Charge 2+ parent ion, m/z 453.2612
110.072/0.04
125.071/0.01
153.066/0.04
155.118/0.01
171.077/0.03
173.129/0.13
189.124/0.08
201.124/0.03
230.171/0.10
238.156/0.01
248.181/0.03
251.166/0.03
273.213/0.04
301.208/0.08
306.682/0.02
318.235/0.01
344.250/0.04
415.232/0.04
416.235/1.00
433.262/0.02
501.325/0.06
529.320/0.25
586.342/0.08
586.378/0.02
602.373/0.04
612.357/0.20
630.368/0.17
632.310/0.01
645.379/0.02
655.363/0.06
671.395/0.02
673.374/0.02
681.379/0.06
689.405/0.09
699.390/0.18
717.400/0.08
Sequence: [TMT6plex]-AN[Deamidated]ITSLG, very high, 99%
PTMs: a TMT 6/10/11-plex tag on the N-terminus and deamidation on N2; Elemental formula: C36[13C]4H69N8[15N]O14; Theoretical neutral mass: 904.5069 Da; Explained intensity: 80%; Cleavages seen: 5 of 6; Protein: Dihydropyrimidinase-related protein 2 (Dpysl2, O08553); Location: 566-572; Species: Mus musculus
Fragment matches:
189.124 y2
301.208 b1
416.235 b2
529.320 b3
630.368 b4
717.400 b5
612.357 b4-H2O
699.390 b5-H2O
273.213 a1
501.325 a3
602.373 a4
689.405 a5
173.129 internal-SL-CO
201.124 internal-SL
230.171 cleaved tag

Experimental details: Sample from Mus musculus. Recorded for this sample: strain: C57BL/6J; material: pancreatic islets.